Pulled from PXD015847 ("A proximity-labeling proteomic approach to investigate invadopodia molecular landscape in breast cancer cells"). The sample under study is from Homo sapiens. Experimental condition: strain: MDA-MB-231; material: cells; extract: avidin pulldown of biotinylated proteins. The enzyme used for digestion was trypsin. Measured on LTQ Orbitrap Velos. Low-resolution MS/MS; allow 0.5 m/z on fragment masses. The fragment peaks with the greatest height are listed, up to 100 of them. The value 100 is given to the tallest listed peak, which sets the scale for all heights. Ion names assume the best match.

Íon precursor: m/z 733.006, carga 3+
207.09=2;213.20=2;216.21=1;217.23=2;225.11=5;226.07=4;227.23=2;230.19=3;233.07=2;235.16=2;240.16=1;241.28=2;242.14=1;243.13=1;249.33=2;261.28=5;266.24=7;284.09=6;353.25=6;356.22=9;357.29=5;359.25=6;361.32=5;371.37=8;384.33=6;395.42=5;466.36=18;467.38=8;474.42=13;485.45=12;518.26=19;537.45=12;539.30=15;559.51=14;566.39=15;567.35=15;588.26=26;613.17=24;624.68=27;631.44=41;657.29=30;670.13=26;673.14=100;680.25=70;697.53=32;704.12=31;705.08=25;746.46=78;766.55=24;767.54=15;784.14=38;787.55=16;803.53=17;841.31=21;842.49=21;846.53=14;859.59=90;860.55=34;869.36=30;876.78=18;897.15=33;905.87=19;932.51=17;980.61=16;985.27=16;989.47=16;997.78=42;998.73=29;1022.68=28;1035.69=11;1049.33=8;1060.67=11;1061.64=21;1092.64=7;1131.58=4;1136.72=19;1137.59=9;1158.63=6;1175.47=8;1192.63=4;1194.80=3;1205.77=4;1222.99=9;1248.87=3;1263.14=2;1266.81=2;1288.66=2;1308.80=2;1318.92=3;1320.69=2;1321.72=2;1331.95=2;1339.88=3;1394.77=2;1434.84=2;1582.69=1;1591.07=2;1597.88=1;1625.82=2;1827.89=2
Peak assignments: -
Proposed peptides: unknown
Neutral mass: 2195.996 Da